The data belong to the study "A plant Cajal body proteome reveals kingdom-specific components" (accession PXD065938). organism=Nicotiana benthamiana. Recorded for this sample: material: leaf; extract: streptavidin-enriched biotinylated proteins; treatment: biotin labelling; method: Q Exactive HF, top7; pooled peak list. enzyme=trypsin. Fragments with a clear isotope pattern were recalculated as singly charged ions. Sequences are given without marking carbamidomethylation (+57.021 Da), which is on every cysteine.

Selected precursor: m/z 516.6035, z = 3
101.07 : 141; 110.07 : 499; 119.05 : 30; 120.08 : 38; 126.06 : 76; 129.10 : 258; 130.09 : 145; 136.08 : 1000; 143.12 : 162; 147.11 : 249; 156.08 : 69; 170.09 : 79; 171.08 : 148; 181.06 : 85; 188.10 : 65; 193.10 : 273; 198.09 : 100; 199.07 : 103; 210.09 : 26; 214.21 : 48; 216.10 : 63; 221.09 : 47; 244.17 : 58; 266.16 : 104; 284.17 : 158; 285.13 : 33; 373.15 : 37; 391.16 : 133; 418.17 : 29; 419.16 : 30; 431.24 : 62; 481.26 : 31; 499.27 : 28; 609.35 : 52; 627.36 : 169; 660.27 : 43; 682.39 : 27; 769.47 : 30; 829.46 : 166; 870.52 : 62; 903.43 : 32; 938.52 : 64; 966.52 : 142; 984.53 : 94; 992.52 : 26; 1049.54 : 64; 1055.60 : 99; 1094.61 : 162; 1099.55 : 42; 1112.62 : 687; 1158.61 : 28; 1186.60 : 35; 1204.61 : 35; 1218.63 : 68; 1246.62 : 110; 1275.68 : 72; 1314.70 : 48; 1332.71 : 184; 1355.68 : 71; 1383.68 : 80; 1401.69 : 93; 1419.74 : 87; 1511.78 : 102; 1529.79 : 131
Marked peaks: 147.11 = y1+ +K, 284.17 = y2+ +H, 431.24 = y3+ +F, 769.47 = y6+ +KPI, 870.52 = y7+ +T, 1055.60 = y9+ +GQ, 1112.62 = y10+ +G, 1275.68 = y11+ +Y, 1332.71 = y12+ +G, 1419.74 = y13+ +S, 216.10 = b2+ +QS, 1401.69 = b13+, 129.10 = y1-H2O+, 130.09 = y1-NH3+, 266.16 = y2-H2O+, 1094.61 = y10-H2O+, 1314.70 = y12-H2O+, 198.09 = b2-H2O+, 199.07 = b2-NH3+, 418.17 = b4-H2O+, 419.16 = b4-NH3+, 660.27 = b7-H2O+, 1099.55 = b11-H2O+, 1246.62 = b12-H2O+, 1383.68 = b13-H2O+, 101.07 = a1+, 188.10 = a2+, 193.10 = internal GY-CO, 221.09 = internal GY, 285.13 = internal FH, 110.07 = H immonium, 120.08 = F immonium, 136.08 = Y immonium
Suggested sequence: QSGYGGQTKPIFHK, probability 0.99
PTMs: none
Chemical formula: C70H106N20O20
Error: -0.4 ppm
Neutral mass: 1546.789 Da
Order not shown by the fragments: G6-Q7, K9-I11